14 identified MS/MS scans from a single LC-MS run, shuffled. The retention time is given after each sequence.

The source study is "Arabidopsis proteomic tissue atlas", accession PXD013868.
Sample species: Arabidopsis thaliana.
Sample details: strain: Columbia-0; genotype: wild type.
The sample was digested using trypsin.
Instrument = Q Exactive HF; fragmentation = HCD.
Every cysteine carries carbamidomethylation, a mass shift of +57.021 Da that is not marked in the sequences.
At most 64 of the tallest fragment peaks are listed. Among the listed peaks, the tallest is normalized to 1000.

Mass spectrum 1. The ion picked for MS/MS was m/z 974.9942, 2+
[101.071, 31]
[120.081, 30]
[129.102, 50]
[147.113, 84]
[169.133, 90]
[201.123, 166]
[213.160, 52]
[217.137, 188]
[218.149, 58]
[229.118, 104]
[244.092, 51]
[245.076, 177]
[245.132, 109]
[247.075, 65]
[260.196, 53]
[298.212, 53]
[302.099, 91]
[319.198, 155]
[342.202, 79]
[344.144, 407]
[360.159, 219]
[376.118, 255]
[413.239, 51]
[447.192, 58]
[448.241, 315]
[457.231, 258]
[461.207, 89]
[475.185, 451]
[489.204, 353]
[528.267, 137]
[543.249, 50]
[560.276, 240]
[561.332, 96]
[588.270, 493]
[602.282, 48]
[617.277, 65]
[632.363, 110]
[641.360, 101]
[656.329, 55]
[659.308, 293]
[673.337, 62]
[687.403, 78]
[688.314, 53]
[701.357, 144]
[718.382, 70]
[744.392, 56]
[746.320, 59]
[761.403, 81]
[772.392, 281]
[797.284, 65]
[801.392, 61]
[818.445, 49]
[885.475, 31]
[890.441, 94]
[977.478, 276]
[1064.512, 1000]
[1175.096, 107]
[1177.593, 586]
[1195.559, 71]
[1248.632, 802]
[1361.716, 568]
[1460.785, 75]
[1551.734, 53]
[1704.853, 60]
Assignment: IMDEVIAISSEEAIETAK
Confidence: very strong
Marked peaks:
| m/z | ion |
|---|---|
| 129.102 | y1-H2O |
| 147.113 | y1 |
| 201.123 | y2-NH3 |
| 213.160 | internal-VI |
| 217.137 | a2 |
| 218.149 | y2 |
| 229.118 | internal-EV |
| 245.076 | internal-DE |
| 245.132 | b2 |
| 247.075 | internal-MD |
| 298.212 | internal-IAI |
| 319.198 | y3 |
| 342.202 | internal-EVI |
| 344.144 | internal-DEV |
| 360.159 | b3 |
| 376.118 | internal-MDE |
| 413.239 | internal-EVIA |
| 448.241 | y4 |
| 457.231 | internal-DEVI |
| 461.207 | a4 |
| 475.185 | internal-MDEV |
| 489.204 | b4 |
| 560.276 | a5 |
| 588.270 | b5 |
| 632.363 | y6 |
| 701.357 | b6 |
| 744.392 | a7 |
| 761.403 | y7 |
| 772.392 | b7 |
| 885.475 | b8 |
| 890.441 | y8 |
| 977.478 | y9 |
| 1064.512 | y10 |
| 1177.593 | y11 |
| 1248.632 | y12 |
| 1361.716 | y13 |
| 1460.785 | y14 |
| 1704.853 | y16 |
tR = 93.9 min

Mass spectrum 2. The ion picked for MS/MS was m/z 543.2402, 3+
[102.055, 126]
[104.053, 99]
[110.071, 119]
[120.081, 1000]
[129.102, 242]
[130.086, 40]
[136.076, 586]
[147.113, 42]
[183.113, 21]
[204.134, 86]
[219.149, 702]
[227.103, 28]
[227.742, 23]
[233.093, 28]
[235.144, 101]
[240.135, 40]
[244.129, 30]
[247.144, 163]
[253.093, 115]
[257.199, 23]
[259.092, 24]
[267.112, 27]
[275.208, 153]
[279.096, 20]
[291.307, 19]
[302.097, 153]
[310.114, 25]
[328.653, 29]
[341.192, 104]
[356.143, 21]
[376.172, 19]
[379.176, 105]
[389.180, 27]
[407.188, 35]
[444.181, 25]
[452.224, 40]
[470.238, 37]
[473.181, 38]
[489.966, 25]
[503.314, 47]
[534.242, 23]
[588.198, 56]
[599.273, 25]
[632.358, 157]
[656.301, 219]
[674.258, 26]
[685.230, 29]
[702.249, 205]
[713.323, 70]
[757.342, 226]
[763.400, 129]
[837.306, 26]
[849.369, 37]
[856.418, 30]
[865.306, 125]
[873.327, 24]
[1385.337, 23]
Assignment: DHGYDNYMEVEKK
Confidence: very strong
Marked peaks:
| m/z | ion |
|---|---|
| 102.055 | imm. E |
| 104.053 | imm. M |
| 110.071 | imm. H |
| 129.102 | y1-H2O |
| 130.086 | y1-NH3 |
| 136.076 | imm. Y |
| 147.113 | y1 |
| 253.093 | b2 |
| 257.199 | y2-H2O |
| 275.208 | y2 |
| 310.114 | b3 |
| 473.181 | b4 |
| 503.314 | y4 |
| 588.198 | b5 |
| 632.358 | y5 |
| 685.230 | b6-NH3 |
| 702.249 | b6 |
| 763.400 | y6 |
| 865.306 | b7 |
tR = 43.8 min

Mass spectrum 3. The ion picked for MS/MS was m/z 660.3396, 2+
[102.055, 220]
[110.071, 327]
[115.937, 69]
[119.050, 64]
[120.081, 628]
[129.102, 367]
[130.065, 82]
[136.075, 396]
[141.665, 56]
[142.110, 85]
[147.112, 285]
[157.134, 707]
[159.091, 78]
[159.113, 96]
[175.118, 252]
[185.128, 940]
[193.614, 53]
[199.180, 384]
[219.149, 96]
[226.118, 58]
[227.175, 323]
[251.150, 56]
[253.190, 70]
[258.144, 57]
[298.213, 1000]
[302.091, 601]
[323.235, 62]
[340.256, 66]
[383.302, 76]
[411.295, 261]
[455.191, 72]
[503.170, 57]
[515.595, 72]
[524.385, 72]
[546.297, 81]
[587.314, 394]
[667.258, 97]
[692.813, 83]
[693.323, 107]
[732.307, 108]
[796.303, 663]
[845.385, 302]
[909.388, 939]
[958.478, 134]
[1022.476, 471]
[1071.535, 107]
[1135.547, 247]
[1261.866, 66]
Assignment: ALLLLEEM[Oxidation]DEK
Confidence: very strong
Marked peaks:
| m/z | ion |
|---|---|
| 102.055 | imm. E |
| 129.102 | y1-H2O |
| 147.112 | y1 |
| 157.134 | a2 |
| 185.128 | b2 |
| 199.180 | internal-LL-CO |
| 227.175 | internal-LL |
| 258.144 | y2-H2O |
| 298.213 | b3 |
| 383.302 | a4 |
| 411.295 | b4 |
| 455.191 | y7++ |
| 524.385 | b5 |
| 667.258 | y5 |
| 732.307 | y6-CH4SO |
| 796.303 | y6 |
| 845.385 | y7-CH4SO |
| 909.388 | y7 |
| 958.478 | y8-CH4SO |
| 1022.476 | y8 |
| 1135.547 | y9 |
tR = 79.2 min

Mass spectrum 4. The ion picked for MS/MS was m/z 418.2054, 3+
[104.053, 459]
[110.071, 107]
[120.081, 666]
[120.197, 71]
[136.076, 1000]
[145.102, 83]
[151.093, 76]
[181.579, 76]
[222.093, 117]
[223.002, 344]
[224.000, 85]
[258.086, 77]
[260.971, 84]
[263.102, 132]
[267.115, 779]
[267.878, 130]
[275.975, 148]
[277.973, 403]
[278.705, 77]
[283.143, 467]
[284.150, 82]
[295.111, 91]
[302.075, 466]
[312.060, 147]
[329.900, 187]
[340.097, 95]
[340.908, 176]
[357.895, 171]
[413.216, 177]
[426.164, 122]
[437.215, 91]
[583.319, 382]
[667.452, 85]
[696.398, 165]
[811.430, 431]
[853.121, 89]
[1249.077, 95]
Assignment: MYFDLGLHEK
Confidence: very strong
Marked peaks:
| m/z | ion |
|---|---|
| 104.053 | imm. M |
| 110.071 | imm. H |
| 120.081 | imm. F |
| 136.076 | imm. Y |
| 263.102 | internal-FD |
| 267.115 | a2 |
| 295.111 | b2 |
| 413.216 | y3 |
| 426.164 | internal-YFD |
| 437.215 | internal-GLHE |
| 583.319 | y5 |
| 696.398 | y6 |
| 811.430 | y7 |
tR = 77.7 min

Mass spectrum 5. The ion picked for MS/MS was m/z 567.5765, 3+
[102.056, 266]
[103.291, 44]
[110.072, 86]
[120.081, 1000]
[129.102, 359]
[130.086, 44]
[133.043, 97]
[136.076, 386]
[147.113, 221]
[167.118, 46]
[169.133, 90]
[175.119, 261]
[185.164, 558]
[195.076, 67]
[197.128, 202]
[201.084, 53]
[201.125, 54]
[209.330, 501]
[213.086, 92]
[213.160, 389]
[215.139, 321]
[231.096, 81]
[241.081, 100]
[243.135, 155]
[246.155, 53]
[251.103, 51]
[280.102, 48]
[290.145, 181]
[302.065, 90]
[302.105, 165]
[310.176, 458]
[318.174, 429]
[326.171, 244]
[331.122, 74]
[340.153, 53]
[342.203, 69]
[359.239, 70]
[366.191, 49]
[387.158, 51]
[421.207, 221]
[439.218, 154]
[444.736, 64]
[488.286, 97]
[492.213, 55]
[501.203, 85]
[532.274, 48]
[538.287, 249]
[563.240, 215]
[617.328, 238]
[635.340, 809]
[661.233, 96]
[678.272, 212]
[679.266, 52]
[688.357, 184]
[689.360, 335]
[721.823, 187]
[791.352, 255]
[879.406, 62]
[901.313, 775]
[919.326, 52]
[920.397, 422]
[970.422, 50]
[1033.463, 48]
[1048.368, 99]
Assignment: EECNRDDFPVEYK
Confidence: very strong
Marked peaks:
| m/z | ion |
|---|---|
| 102.056 | a1 |
| 120.081 | imm. F |
| 129.102 | y1-H2O |
| 130.086 | y1-NH3 |
| 133.043 | imm. C(cam) |
| 136.076 | imm. Y |
| 147.113 | y1 |
| 169.133 | internal-PV-CO |
| 197.128 | internal-PV |
| 231.096 | a2 |
| 241.081 | b2-H2O |
| 310.176 | y2 |
| 318.174 | y5++ |
| 326.171 | internal-PVE |
| 421.207 | y3-H2O |
| 439.218 | y3 |
| 501.203 | internal-NRDD |
| 538.287 | y4 |
| 617.328 | y5-H2O |
| 635.340 | y5 |
| 721.823 | y11++ |
| 901.313 | b7-H2O |
| 919.326 | b7 |
tR = 51.2 min

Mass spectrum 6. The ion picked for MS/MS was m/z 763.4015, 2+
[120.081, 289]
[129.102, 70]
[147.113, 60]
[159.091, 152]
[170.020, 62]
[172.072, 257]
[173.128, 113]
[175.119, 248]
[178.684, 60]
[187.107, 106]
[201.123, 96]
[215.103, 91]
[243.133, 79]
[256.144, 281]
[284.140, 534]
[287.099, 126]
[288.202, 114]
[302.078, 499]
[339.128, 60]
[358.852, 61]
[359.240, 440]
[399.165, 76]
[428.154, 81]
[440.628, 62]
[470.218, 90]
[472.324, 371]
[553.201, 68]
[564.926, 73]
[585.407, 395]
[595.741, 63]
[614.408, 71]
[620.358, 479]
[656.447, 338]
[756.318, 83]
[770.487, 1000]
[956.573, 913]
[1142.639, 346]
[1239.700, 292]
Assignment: GNDPWWNAILAIR
Confidence: very strong
Marked peaks:
| m/z | ion |
|---|---|
| 159.091 | imm. W |
| 172.072 | b2 |
| 175.119 | y1 |
| 256.144 | internal-PW-CO |
| 284.140 | internal-PW |
| 287.099 | b3 |
| 288.202 | y2 |
| 359.240 | y3 |
| 399.165 | internal-DPW |
| 470.218 | internal-PWW |
| 472.324 | y4 |
| 553.201 | b5-NH3 |
| 585.407 | y5 |
| 620.358 | y10++ |
| 656.447 | y6 |
| 756.318 | b6 |
| 770.487 | y7 |
| 956.573 | y8 |
| 1142.639 | y9 |
| 1239.700 | y10 |
tR = 119.3 min

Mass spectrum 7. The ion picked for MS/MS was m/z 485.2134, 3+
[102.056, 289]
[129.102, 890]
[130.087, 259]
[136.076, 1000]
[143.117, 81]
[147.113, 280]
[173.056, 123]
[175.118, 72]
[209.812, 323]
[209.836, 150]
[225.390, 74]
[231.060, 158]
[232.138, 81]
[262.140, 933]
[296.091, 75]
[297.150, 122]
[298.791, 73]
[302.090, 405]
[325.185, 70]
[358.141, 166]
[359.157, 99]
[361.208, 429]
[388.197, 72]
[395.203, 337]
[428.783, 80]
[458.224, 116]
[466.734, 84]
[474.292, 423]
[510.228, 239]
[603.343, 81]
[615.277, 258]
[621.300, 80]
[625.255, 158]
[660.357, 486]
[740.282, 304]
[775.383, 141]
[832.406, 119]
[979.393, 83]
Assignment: KEPMEVDDDYGR
Confidence: very strong
Marked peaks:
| m/z | ion |
|---|---|
| 102.056 | imm. E |
| 136.076 | imm. Y |
| 175.118 | y1 |
| 232.138 | y2 |
| 358.141 | internal-EPM |
| 395.203 | y3 |
| 510.228 | y4 |
| 615.277 | b5 |
| 625.255 | y5 |
| 740.282 | y6 |
tR = 40.3 min

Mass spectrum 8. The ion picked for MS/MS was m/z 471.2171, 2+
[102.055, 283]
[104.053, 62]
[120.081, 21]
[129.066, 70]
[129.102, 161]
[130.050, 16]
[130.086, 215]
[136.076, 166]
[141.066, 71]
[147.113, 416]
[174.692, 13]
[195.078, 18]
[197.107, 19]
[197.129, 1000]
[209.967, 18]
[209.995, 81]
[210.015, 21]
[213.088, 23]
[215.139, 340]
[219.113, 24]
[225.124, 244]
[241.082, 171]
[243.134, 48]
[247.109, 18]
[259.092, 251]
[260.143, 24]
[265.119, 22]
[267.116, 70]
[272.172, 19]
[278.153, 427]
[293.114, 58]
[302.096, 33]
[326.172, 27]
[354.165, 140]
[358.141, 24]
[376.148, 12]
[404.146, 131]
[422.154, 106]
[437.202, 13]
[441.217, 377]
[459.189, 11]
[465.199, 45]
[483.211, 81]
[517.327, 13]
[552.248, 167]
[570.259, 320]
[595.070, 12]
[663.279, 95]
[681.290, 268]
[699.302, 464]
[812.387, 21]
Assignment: ELEEYMK
Confidence: very strong
Marked peaks:
| m/z | ion |
|---|---|
| 102.055 | a1 |
| 104.053 | imm. M |
| 129.102 | y1-H2O |
| 130.086 | y1-NH3 |
| 136.076 | imm. Y |
| 147.113 | y1 |
| 215.139 | a2 |
| 225.124 | b2-H2O |
| 241.082 | internal-EE-H2O |
| 243.134 | b2 |
| 259.092 | internal-EE |
| 260.143 | y2-H2O |
| 265.119 | internal-EY-CO |
| 278.153 | y2 |
| 293.114 | internal-EY |
| 354.165 | b3-H2O |
| 404.146 | internal-EEY-H2O |
| 422.154 | internal-EEY |
| 441.217 | y3 |
| 483.211 | b4-H2O |
| 552.248 | y4-H2O |
| 570.259 | y4 |
| 681.290 | y5-H2O |
| 699.302 | y5 |
| 812.387 | y6 |
tR = 48.1 min

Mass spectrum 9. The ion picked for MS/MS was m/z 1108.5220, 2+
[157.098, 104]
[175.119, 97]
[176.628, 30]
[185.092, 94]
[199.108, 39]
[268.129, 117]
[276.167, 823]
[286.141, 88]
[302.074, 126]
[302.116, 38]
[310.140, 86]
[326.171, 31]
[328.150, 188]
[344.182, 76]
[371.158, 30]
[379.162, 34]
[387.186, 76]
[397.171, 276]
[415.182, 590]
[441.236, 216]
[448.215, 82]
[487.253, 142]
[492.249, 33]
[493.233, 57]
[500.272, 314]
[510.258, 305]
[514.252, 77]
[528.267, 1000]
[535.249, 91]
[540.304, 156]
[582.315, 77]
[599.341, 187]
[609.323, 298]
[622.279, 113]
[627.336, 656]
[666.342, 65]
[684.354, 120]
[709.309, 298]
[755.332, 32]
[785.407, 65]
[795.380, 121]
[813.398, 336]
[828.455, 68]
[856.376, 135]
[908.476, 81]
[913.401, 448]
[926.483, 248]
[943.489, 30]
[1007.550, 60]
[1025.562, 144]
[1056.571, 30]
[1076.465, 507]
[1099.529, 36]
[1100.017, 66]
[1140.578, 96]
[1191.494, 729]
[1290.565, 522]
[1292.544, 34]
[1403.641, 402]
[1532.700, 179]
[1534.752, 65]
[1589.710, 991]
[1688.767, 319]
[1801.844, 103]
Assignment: SPTELVGELVDYGFSSSGDTR
Confidence: very strong
Marked peaks:
| m/z | ion |
|---|---|
| 157.098 | a2 |
| 175.119 | y1 |
| 185.092 | b2 |
| 199.108 | internal-PT |
| 268.129 | b3-H2O |
| 276.167 | y2 |
| 286.141 | b3 |
| 310.140 | internal-PTE-H2O |
| 326.171 | internal-TEL-H2O |
| 328.150 | internal-PTE |
| 344.182 | internal-TEL |
| 379.162 | internal-GFSS |
| 387.186 | a4 |
| 397.171 | b4-H2O |
| 415.182 | b4 |
| 441.236 | internal-PTEL |
| 448.215 | y4 |
| 500.272 | a5 |
| 510.258 | b5-H2O |
| 528.267 | b5 |
| 535.249 | y5 |
| 540.304 | internal-PTELV |
| 599.341 | a6 |
| 609.323 | b6-H2O |
| 622.279 | y6 |
| 627.336 | b6 |
| 666.342 | b7-H2O |
| 684.354 | b7 |
| 709.309 | y7 |
| 785.407 | a8 |
| 795.380 | b8-H2O |
| 813.398 | b8 |
| 856.376 | y8 |
| 908.476 | b9-H2O |
| 913.401 | y9 |
| 926.483 | b9 |
| 1007.550 | b10-H2O |
| 1076.465 | y10 |
| 1100.017 | parent-NH3++ |
| 1140.578 | b11 |
| 1191.494 | y11 |
| 1290.565 | y12 |
| 1403.641 | y13 |
| 1532.700 | y14 |
| 1589.710 | y15 |
| 1688.767 | y16 |
| 1801.844 | y17 |
tR = 109.6 min

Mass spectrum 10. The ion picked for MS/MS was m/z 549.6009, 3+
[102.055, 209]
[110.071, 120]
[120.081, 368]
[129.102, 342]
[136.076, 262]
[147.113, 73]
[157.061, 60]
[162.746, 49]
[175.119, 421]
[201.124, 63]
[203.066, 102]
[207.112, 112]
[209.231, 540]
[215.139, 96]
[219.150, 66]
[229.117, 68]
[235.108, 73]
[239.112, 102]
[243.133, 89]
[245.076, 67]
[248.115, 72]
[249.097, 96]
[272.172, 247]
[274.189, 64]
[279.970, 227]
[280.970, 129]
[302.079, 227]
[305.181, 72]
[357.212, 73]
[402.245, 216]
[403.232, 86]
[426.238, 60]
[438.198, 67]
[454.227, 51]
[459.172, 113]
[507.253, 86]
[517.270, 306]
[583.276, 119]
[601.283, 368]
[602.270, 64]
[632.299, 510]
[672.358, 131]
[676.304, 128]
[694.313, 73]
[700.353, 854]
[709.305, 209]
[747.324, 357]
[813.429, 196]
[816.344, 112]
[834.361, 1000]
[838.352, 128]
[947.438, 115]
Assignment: KLDDEVLSDDDQVR
Confidence: very strong
Marked peaks:
| m/z | ion |
|---|---|
| 102.055 | imm. E |
| 175.119 | y1 |
| 201.124 | internal-LS |
| 203.066 | internal-SD |
| 229.117 | internal-LD |
| 245.076 | internal-DE |
| 274.189 | y2 |
| 357.212 | b3 |
| 402.245 | y3 |
| 454.227 | b4-H2O |
| 459.172 | internal-DDEV |
| 517.270 | y4 |
| 583.276 | b5-H2O |
| 601.283 | b5 |
| 632.299 | y5 |
| 672.358 | a6 |
| 694.313 | y12-H2O++ |
| 700.353 | b6 |
| 747.324 | y6 |
| 813.429 | b7 |
| 816.344 | y7-H2O |
| 834.361 | y7 |
| 947.438 | y8 |
tR = 53.8 min

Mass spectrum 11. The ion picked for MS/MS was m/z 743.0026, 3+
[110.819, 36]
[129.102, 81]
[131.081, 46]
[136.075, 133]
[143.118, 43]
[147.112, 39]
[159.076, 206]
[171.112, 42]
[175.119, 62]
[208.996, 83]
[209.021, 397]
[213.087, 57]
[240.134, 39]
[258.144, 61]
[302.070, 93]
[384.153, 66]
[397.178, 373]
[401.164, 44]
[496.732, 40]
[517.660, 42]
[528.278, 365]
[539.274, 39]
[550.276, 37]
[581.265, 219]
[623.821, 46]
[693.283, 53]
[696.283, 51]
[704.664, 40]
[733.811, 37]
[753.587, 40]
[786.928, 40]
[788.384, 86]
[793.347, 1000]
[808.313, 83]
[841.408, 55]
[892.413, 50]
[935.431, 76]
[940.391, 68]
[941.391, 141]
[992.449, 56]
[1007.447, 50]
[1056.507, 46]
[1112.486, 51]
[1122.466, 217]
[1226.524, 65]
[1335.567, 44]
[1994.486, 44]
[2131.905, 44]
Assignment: KQEAAPYM[Oxidation]GIDDVPDYNER
Confidence: very strong
Marked peaks:
| m/z | ion |
|---|---|
| 136.075 | imm. Y |
| 143.118 | internal-GI-CO |
| 171.112 | internal-GI |
| 175.119 | y1 |
| 213.087 | internal-PD |
| 240.134 | b2-NH3 |
| 397.178 | y6++ |
| 401.164 | internal-GIDD |
| 496.732 | b9++ |
| 528.278 | b5 |
| 581.265 | y4 |
| 696.283 | y5 |
| 788.384 | b7 |
| 793.347 | y6 |
| 892.413 | y7 |
| 935.431 | b8 |
| 992.449 | b9 |
| 1007.447 | y8 |
| 1122.466 | y9 |
| 1335.567 | b12 |
tR = 59.7 min

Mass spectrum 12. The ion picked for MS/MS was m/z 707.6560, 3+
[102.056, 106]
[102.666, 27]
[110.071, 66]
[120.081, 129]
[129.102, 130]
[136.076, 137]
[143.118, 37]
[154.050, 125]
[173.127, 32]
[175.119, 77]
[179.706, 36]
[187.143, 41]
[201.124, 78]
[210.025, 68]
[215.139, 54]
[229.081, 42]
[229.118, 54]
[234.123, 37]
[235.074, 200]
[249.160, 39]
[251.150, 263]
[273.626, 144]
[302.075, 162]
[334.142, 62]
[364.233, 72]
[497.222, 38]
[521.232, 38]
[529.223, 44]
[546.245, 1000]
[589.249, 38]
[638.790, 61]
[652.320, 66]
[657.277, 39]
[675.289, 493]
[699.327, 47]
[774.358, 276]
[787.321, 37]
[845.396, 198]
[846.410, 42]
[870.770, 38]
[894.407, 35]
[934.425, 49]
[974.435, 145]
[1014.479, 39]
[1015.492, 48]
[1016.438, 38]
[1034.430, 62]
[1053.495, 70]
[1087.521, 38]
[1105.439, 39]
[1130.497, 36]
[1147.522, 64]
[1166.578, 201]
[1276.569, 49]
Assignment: SM[Oxidation]VWEHFTIEAVEPNCR
Confidence: very strong
Marked peaks:
| m/z | ion |
|---|---|
| 102.056 | imm. E |
| 110.071 | imm. H |
| 120.081 | imm. F |
| 175.119 | y1 |
| 187.143 | internal-TI-CO |
| 201.124 | internal-VE-CO |
| 215.139 | internal-TI |
| 229.118 | internal-VE |
| 235.074 | b2 |
| 273.626 | y4++ |
| 334.142 | b3 |
| 529.223 | y4-NH3 |
| 546.245 | y4 |
| 638.790 | b10++ |
| 657.277 | y5-H2O |
| 675.289 | y5 |
| 774.358 | y6 |
| 845.396 | y7 |
| 894.407 | y14++ |
| 974.435 | y8 |
| 1016.438 | b8-H2O |
| 1034.430 | b8 |
| 1087.521 | y9 |
| 1147.522 | b9 |
| 1276.569 | b10 |
tR = 83.3 min

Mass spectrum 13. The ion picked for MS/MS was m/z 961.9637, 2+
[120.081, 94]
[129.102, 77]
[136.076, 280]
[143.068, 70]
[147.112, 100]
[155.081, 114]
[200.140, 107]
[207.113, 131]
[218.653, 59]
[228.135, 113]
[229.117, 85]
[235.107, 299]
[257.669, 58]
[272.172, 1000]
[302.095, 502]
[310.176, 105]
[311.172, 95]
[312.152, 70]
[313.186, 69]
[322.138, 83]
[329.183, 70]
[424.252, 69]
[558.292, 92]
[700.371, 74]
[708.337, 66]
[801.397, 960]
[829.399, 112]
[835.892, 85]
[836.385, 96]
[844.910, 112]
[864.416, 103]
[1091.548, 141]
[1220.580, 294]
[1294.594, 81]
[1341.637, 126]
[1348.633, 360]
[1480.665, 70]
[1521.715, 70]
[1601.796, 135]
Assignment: AYSPGVQEYVEAATFYK
Confidence: very strong
Marked peaks:
| m/z | ion |
|---|---|
| 120.081 | imm. F |
| 129.102 | y1-H2O |
| 136.076 | imm. Y |
| 147.112 | y1 |
| 155.081 | internal-PG |
| 200.140 | internal-VQ-CO |
| 207.113 | a2 |
| 228.135 | internal-VQ |
| 229.117 | internal-VE |
| 235.107 | b2 |
| 310.176 | y2 |
| 322.138 | b3 |
| 558.292 | y4 |
| 700.371 | y6 |
| 801.397 | y14++ |
| 829.399 | y7 |
| 835.892 | y15-H2O++ |
| 836.385 | y15-NH3++ |
| 844.910 | y15++ |
| 1091.548 | y9 |
| 1220.580 | y10 |
| 1294.594 | b12 |
| 1348.633 | y11 |
| 1601.796 | y14 |
tR = 90.8 min

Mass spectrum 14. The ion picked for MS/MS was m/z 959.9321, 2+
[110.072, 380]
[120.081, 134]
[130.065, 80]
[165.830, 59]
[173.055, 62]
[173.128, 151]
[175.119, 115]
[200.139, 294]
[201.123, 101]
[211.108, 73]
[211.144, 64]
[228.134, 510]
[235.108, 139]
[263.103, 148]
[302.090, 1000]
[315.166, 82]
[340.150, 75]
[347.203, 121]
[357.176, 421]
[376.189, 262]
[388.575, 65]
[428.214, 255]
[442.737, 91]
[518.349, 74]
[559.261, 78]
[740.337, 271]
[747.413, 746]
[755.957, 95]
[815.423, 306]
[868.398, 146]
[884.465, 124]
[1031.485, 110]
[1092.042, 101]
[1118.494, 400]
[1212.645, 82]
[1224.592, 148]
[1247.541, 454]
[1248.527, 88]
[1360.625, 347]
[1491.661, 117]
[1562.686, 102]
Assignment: NLEAMLESYQFMDTAR
Confidence: strong
Marked peaks:
| m/z | ion |
|---|---|
| 120.081 | imm. F |
| 175.119 | y1 |
| 200.139 | a2 |
| 211.108 | b2-NH3 |
| 228.134 | b2 |
| 340.150 | b3-NH3 |
| 347.203 | y3 |
| 357.176 | b3 |
| 428.214 | b4 |
| 559.261 | b5 |
| 740.337 | y6 |
| 868.398 | y7 |
| 1118.494 | y9 |
| 1247.541 | y10 |
| 1360.625 | y11 |
| 1491.661 | y12 |
| 1562.686 | y13 |
tR = 107.3 min